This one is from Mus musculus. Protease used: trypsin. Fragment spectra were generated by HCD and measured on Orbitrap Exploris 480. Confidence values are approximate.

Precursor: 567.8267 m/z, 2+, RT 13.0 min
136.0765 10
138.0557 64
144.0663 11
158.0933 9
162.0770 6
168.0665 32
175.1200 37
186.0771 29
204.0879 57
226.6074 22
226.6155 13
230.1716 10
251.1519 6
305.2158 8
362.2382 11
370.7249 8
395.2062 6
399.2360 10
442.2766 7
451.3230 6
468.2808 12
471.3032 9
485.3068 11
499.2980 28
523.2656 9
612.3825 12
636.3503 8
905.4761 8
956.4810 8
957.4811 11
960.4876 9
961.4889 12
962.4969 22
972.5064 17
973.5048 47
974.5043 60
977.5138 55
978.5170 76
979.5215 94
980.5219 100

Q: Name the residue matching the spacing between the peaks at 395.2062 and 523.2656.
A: That is a gap of 128.0594, so it matches glutamine (Q) (residue mass 128.0586).

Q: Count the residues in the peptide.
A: Peptide length = 7 residues.

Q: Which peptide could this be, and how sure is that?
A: (tmtpro)-GHLQGYR (firm, 99%)

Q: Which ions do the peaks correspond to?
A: 136.0765 = imm(Y), 158.0933 = y1-NH3, 175.1200 = y1, 305.2158 = whole tag, 362.2382 = b1, 370.7249 = b4++, 395.2062 = y3, 399.2360 = b5++, 471.3032 = a2, 499.2980 = b2, 523.2656 = y4, 612.3825 = b3, 636.3503 = y5

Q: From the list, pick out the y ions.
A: y1, y3, y4 and y5.

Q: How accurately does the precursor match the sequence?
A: theoretical_mz=567.8206; error=+10.8 ppm.

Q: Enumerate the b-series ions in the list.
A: b1, b2, b3, b4 and b5.

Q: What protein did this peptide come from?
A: Neuronal cell adhesion molecule (Nrcam, Q810U4), residues 870 to 876.